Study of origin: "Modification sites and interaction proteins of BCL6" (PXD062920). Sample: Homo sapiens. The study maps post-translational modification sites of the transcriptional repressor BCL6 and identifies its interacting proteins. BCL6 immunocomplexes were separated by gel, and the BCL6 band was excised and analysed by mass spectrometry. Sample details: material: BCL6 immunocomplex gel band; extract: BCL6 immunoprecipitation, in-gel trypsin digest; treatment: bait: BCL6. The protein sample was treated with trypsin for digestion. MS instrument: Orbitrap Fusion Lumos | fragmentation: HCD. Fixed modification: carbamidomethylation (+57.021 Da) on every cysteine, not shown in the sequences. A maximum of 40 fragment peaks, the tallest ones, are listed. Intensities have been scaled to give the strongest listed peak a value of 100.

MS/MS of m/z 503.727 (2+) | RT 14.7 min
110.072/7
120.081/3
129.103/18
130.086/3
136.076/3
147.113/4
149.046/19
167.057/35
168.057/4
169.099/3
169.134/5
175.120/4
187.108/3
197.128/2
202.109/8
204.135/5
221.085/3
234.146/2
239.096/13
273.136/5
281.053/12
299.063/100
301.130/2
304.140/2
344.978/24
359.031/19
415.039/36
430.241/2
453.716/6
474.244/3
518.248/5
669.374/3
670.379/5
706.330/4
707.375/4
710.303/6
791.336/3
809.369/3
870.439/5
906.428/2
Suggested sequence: NWDDIESK (0.90)
Calculated mass: 1005.4403 Da | Matched intensity: 10% | Bond coverage: 3 of 7 | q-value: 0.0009 | Observed mass: 1005.439 Da | Order not fixed by the main ion series: N1-W2, D3-E6
Fragment assignments: 147.113 is y1, 234.146 is y2, 706.330 is y6, 301.130 is b2, 129.103 is y1-H2O, 130.086 is y1-NH3, 273.136 is a2